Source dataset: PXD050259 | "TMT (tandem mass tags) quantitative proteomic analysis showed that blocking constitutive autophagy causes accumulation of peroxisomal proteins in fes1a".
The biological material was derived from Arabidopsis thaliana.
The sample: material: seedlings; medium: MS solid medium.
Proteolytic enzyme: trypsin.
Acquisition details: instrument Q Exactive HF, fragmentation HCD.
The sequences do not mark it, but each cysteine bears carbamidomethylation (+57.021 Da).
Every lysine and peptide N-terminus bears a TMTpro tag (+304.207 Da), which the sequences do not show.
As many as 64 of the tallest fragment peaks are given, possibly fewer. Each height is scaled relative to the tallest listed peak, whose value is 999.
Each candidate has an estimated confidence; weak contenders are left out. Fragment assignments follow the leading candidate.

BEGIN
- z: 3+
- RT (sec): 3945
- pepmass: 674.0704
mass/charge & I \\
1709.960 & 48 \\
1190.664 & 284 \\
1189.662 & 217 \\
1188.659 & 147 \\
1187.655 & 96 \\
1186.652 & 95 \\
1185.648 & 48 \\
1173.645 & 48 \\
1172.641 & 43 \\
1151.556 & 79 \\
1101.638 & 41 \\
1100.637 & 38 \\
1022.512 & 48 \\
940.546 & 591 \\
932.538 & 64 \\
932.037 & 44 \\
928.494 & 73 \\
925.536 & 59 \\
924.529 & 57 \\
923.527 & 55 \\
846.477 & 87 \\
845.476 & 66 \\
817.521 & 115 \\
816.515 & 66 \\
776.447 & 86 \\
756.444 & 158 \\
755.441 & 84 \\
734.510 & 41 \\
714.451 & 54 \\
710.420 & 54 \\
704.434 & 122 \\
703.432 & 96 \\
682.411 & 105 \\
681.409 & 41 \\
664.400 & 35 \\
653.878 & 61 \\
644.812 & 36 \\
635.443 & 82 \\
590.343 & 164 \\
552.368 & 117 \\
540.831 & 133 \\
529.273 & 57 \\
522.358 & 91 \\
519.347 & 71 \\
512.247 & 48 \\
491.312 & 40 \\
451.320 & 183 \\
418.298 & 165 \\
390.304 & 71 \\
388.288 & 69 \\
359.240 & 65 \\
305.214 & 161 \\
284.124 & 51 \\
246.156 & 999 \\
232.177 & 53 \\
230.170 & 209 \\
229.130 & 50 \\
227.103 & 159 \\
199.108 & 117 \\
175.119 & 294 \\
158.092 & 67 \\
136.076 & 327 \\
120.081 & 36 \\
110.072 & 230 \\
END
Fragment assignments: y1 +R at 175.119; y3 +AI at 359.240; y6 +LLE at 714.451; y8 +PE at 940.546; b4++ at 540.831; b6++ +PE at 653.878; b7++ +L at 710.420; y1-NH3 at 158.092; cleaved tag at 305.214
Interpretation: KVEDPELLEAIR
Conf.: 0.90
Close rivals: none
Chemical formula: C78[13C]14H156N18[15N]4O27; Mass error: +1.6 ppm; Matched intensity: 19%; Cleavages seen: 5 of 11; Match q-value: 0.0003; Precursor neutral mass: 2019.189 Da
Looks chimeric with: LGDIIPADAR [z=2] - y2 at 246.156; y5 at 529.273; b3 at 590.343; b4 at 703.432; y7 at 755.441; b5 at 816.515